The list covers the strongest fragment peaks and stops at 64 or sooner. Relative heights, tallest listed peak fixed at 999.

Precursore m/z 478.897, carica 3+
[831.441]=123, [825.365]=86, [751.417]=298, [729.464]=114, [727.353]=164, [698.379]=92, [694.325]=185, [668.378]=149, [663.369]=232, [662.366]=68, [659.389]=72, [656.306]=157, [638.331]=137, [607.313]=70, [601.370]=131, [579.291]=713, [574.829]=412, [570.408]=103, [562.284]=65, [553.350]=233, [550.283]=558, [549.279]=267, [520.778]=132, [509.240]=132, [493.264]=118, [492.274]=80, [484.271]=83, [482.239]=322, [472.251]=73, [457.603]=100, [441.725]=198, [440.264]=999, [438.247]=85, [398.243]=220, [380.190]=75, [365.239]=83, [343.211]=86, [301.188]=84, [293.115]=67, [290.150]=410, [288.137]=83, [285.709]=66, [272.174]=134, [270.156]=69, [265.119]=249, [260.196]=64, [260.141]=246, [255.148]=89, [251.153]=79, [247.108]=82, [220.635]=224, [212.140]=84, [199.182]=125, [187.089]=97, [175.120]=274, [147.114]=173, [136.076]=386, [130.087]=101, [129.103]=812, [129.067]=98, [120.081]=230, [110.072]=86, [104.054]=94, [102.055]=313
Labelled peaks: 102.06 (E immonium); 110.07 (H immonium); 120.08 (F immonium); 136.08 (Y immonium); 175.12 (y1); 251.15 (b2); 290.15 (y5^2); 380.19 (b3); 482.24 (y4); 509.24 (b4); 579.29 (y5); 656.31 (b5); 727.35 (b6)
Rank 1: IHEEFAEPGSYR
Confidence: firm
Intensity explained: 28%
Protein: Uroporphyrinogen decarboxylase (DEACI_1430, A0A8S0XW31)
Measured neutral mass: 1433.669 Da
Order taken from the database: I1-H2, G9-Y11
Probable second peptide in the scan: M[+15.9949]KISKYDLPAPR, 3+, precursor 478.93. Ions: 272.17 (y2); 343.21 (y3); 440.26 (y4); 553.35 (y5); 668.38 (y6); 831.44 (y7)

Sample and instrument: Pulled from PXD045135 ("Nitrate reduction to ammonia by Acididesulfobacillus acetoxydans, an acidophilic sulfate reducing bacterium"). The biological source of the sample is Acididesulfobacillus acetoxydans. The sample: strain: DSM 29876; material: cells; medium: anoxic basal medium with glycerol and yeast extract; time: mid-exponential phase; treatment: sulfate as electron acceptor (20 mM sulfate). The protease here was trypsin. Which instrument and fragmentation? Orbitrap Exploris 480 and HCD.